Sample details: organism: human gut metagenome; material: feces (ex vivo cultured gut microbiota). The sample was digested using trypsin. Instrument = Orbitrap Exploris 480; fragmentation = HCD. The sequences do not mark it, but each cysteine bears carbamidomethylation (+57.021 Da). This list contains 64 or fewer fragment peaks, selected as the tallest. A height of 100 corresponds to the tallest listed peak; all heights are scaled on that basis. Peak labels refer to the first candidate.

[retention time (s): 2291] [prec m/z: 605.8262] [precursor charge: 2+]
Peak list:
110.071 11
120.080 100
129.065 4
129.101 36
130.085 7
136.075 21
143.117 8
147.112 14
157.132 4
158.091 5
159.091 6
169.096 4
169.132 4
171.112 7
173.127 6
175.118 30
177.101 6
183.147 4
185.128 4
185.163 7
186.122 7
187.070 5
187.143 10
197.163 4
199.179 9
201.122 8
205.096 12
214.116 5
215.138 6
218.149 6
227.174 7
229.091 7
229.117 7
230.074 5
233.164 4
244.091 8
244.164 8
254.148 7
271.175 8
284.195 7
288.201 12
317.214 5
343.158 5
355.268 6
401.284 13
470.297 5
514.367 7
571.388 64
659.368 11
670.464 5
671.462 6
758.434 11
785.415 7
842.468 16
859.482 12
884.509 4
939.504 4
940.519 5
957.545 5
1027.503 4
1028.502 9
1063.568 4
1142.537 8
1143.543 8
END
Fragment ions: [(120.080, "imm(F)"), (129.101, "y1-18"), (130.085, "y1-17"), (147.112, "y1"), (177.101, "a2"), (201.122, "y2-17"), (205.096, "b2"), (218.149, "y2"), (317.214, "y3"), (343.158, "int VEN"), (659.368, "y6"), (758.434, "y7"), (859.482, "y8"), (1063.568, "y10")]
Proposed peptide: FGFTVENVVAK (near certain)
PTMs: none | Theoretical neutral mass: 1209.6394 Da | Intensity explained: 36% | Observed mass: 1209.638 Da | Residues the ladder does not order: E6-V8